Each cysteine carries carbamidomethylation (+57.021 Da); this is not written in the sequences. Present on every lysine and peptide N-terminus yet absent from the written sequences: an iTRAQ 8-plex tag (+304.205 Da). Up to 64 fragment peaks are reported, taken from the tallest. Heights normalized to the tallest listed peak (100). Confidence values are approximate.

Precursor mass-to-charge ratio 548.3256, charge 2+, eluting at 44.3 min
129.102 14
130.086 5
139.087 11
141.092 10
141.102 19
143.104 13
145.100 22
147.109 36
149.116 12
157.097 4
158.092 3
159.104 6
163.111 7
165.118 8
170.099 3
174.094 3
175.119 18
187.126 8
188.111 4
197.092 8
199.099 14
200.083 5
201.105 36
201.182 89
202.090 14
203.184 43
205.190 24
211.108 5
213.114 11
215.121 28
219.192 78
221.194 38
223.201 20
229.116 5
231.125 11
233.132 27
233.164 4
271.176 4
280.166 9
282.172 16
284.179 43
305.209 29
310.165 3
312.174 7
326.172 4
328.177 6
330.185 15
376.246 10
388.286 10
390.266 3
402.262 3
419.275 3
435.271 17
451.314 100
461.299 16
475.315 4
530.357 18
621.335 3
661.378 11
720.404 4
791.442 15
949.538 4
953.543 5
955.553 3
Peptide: AVADFLR (90%)
Chemical formula: C43[13C]7H82N13[15N]O13
Calculated monoisotopic mass: 1094.6391 Da
Precursor mass error: -2.2 ppm
Explained intensity: 7%
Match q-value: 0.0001
Protein: Carboxypeptidase B2 (CPB2, A0A8C2Y3C6)
Location: 348-354
Protein's organism: Capra hircus
Measured neutral mass: 1094.637 Da
Annotated peaks: 158.092 -> y1-NH3 | 175.119 -> y1 | 271.176 -> y2-NH3 | 376.246 -> b1 | 435.271 -> y3 | 475.315 -> b2 | 621.335 -> y5 | 661.378 -> b4 | 720.404 -> y6

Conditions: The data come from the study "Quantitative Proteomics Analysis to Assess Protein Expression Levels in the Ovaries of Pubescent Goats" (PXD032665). In terms of species, the sample is from Capra hircus. Sample details: strain: Anhui white goat; material: ovary; itraq mix: prepubertal and pubertal ovaries. Proteins were subjected to digestion with trypsin. Measurements were performed with Q Exactive HF as the instrument.